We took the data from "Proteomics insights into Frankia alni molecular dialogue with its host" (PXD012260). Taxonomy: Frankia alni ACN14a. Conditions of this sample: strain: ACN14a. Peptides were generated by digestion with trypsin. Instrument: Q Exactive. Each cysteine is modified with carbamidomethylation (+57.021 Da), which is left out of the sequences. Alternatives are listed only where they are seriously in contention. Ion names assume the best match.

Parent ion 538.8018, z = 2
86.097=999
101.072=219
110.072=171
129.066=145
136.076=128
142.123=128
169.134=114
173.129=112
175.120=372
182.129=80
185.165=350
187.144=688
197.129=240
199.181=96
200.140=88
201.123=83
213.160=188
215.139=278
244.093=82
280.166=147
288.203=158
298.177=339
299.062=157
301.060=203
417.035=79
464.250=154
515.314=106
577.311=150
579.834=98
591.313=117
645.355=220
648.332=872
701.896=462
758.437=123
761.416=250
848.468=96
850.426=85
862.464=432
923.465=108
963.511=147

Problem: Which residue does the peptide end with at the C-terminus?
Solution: The residue is arginine (R).

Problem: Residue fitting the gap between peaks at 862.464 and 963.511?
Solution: Measured gap 101.047 versus residue mass 101.048: a match to threonine (T).

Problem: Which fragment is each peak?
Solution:
175.120: y1
288.203: y2
591.313: y5
648.332: y6
761.416: y7
862.464: y8
963.511: y9
215.139: b2
197.129: b2-H2O
298.177: b3-H2O
187.144: a2
86.097: immonium L/I

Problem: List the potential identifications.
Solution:
- ITTIGSSELR	0.99

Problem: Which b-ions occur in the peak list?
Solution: b2.

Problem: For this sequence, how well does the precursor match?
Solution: From the calculated m/z, 538.8009, an error of +1.6 ppm follows.

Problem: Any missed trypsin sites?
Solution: No missed cleavages.

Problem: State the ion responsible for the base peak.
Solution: m/z 86.097: immonium L/I, the immonium ion of leucine or isoleucine.